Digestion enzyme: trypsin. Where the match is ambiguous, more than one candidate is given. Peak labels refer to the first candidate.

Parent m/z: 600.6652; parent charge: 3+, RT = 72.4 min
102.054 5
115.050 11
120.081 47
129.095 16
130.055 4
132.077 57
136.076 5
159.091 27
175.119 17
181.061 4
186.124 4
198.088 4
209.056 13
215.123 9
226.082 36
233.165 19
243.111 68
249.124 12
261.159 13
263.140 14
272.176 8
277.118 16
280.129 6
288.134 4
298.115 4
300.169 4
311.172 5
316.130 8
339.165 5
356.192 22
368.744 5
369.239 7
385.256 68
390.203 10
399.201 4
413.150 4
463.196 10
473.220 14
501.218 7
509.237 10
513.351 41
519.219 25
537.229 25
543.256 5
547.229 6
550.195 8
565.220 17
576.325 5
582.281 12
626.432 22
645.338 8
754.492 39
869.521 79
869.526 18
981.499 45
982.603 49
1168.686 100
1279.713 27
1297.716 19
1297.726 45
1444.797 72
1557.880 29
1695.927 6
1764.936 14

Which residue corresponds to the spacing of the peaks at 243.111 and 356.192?
With a residue mass of 113.084, leucine or isoleucine (L/I) matches the gap of 113.081.

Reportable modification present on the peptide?
No reportable modification.

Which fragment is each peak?
175.119 → y1 +R
385.256 → y3 +PL
513.351 → y4 +K
626.432 → y5 +L
754.492 → y6 +Q
869.521 → y7 +D
982.603 → y8 +L
1168.686 → y9 +W
1297.726 → y10 +E
1444.797 → y11 +F
1557.880 → y12 +L
243.111 → b2 +NQ
356.192 → b3 +L
369.239 → y6-NH3 2+
1279.713 → y10-H2O
226.082 → b2-NH3
339.165 → b3-NH3
233.165 → internal LF-CO
249.124 → internal FE-CO
261.159 → internal LF
272.176 → internal WL-CO
277.118 → internal FE
288.134 → internal EW-CO
300.169 → internal WL
316.130 → internal EW
390.203 → internal LFE
463.196 → internal FEW
543.256 → internal WLDQ
102.054 → imm E
120.081 → imm F
159.091 → imm W

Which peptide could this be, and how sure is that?
NQLFEWLDQLKPLR (firm, 99%)

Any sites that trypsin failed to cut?
Zero missed sites.